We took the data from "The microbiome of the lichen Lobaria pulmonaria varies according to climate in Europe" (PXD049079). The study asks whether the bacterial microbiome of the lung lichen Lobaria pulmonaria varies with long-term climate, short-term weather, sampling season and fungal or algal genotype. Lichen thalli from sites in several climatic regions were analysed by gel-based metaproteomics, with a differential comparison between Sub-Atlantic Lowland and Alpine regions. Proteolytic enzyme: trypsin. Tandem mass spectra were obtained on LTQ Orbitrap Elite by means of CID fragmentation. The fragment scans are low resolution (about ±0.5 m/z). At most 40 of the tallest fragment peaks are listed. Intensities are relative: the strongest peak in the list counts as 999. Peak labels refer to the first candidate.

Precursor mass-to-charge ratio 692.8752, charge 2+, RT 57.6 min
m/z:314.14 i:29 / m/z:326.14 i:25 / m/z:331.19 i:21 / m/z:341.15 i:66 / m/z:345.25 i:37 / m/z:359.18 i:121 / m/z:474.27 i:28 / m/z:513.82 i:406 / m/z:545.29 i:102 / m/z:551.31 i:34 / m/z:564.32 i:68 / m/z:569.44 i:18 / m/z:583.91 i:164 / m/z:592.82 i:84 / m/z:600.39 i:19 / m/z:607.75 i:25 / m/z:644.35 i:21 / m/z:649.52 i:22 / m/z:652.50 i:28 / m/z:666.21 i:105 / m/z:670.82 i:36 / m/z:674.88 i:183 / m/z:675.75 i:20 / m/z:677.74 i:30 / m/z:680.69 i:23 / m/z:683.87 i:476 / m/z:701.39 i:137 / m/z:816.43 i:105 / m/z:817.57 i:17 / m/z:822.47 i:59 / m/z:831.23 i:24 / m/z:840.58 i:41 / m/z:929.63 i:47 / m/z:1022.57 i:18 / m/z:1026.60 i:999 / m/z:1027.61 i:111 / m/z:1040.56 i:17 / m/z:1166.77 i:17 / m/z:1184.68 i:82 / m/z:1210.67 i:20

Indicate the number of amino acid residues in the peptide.
The peptide is 14 residues long.

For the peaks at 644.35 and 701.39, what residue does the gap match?
The separation is 57.04, consistent with glycine (G) at residue mass 57.02.

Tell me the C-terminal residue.
R = arginine.

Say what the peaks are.
* 331.19 = a4
* 341.15 = b4-H2O
* 345.25 = y3
* 359.18 = b4
* 474.27 = y4
* 513.82 = y10 2+
* 545.29 = y5
* 551.31 = b6-H2O
* 564.32 = y11 2+
* 583.91 = y12-H2O 2+
* 592.82 = y12 2+
* 644.35 = y6
* 649.52 = y13 2+
* 666.21 = b7-H2O
* 683.87 = parent-H2O 2+
* 701.39 = y7
* 816.43 = y8
* 817.57 = y8 isotope
* 822.47 = b9-H2O
* 840.58 = b9
* 929.63 = y9
* 1022.57 = b11-H2O
* 1026.60 = y10
* 1027.61 = y10 isotope
* 1040.56 = b11
* 1184.68 = y12
* 1210.67 = b13

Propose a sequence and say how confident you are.
1) SLGTPIDGVAEGIR [near certain]

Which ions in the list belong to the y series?
y3, y4, y5, y6, y7, y8, y9, y10, y11, y12 and y13.

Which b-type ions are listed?
b4, b9, b11 and b13.

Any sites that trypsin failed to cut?
None present.

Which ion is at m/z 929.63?
Ion: y9. m/z: 929.63. Corresponds to the last 9 residues (IDGVAEGIR), charge 1+.